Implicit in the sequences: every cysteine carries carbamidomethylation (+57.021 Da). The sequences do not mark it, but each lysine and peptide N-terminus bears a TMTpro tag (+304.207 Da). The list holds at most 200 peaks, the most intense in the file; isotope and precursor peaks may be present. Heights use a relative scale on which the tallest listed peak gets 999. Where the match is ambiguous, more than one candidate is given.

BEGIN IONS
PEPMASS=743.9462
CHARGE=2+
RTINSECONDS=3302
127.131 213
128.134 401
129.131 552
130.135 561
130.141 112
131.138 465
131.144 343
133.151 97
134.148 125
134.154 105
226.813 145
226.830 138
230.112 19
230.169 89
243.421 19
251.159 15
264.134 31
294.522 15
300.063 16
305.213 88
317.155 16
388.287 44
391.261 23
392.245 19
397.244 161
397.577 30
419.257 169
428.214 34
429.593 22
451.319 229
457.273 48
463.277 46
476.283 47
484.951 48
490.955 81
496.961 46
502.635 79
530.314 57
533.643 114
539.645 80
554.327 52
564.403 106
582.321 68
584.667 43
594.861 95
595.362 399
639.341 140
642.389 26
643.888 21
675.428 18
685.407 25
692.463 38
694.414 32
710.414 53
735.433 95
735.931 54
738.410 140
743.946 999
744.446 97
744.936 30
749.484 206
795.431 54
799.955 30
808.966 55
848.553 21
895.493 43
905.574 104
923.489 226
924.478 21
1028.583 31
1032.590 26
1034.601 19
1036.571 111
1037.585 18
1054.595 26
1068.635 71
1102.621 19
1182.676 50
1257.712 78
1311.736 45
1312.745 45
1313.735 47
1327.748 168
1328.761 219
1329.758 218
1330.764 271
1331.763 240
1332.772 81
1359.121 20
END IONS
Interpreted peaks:
* 127.13 = reporter ion
* 128.13 = reporter ion
* 129.13 = reporter ion
* 130.14 = reporter ion
* 130.14 = reporter ion
* 131.14 = reporter ion
* 131.14 = reporter ion
* 133.15 = reporter ion
* 134.15 = reporter ion
* 134.15 = reporter ion
* 305.21 = tag ion
* 391.26 = a1
* 419.26 = b1
* 451.32 = y1
* 554.33 = a2
* 564.40 = y2
* 582.32 = b2
* 639.34 = b3
* 675.43 = y3-NH3
* 692.46 = y3
* 710.41 = a4
* 735.43 = precursor-NH3++
* 735.93 = precursor-NH3++ 13C
* 738.41 = b4
* 743.95 = precursor++
* 744.45 = precursor++ 13C
* 749.48 = y4
* 795.43 = b5
* 848.55 = y5
* 895.49 = a6
* 905.57 = y6
* 923.49 = b6
* 1036.57 = b7
* 1068.64 = y7
Call: NYGVGQIK
P(correct): 99%
Close rivals: none
Mods: only the fixed ones
Elemental formula: C55[13C]14H113N13[15N]4O18
Calculated monoisotopic mass: 1485.8801 Da
Mass error: -1.5 ppm

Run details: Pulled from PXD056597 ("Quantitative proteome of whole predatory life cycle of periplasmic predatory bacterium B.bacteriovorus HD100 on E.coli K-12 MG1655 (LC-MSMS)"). Sample source (organism): Bdellovibrio bacteriovorus HD100. The protease used was trypsin. Spectra were acquired on Orbitrap Fusion Lumos.